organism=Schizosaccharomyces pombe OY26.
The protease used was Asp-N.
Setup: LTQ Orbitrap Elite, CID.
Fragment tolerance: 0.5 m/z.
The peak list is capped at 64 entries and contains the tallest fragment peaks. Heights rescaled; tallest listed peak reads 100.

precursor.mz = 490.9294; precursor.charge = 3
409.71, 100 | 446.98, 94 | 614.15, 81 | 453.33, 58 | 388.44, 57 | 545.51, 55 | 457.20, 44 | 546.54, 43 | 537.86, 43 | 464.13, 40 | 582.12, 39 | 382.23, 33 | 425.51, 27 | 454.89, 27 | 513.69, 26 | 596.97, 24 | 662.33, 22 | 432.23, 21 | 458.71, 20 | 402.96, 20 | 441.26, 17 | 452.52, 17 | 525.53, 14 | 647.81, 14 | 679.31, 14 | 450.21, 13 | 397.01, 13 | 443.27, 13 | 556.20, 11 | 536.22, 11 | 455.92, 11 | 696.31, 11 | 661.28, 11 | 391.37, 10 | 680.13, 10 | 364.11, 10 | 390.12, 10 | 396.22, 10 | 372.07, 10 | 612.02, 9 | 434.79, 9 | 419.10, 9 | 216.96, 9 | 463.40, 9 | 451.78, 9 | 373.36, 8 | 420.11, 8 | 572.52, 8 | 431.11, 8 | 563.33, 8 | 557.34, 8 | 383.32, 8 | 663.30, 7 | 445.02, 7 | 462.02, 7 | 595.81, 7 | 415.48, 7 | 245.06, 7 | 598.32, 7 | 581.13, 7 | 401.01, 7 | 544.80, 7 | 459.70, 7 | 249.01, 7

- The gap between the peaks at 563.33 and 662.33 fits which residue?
  For a gap of 99.00, the match is valine (V), with residue mass 99.07.

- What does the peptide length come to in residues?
  Residue count: 12.

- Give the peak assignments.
  563.33 y4, 662.33 y5, 388.44 y6^2+, 545.51 y9^2+, 614.15 y10^2+, 409.71 y10^3+, 245.06 b2, 382.23 b3, 696.31 b6, 454.89 b8^2+, 596.97 b10^2+, 364.11 b3-H2O or y9^3+, 383.32 b3 iso1, 663.30 y5 iso1

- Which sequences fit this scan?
  DEHINSLVRKM[Oxidation]L (confidence 99%)

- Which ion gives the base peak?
  You are looking at y10^3+ at m/z 409.71, which corresponds to the last 10 residues (HINSLVRKML), charge 3+.

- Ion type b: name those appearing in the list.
  b2, b3, b6, b8 and b10.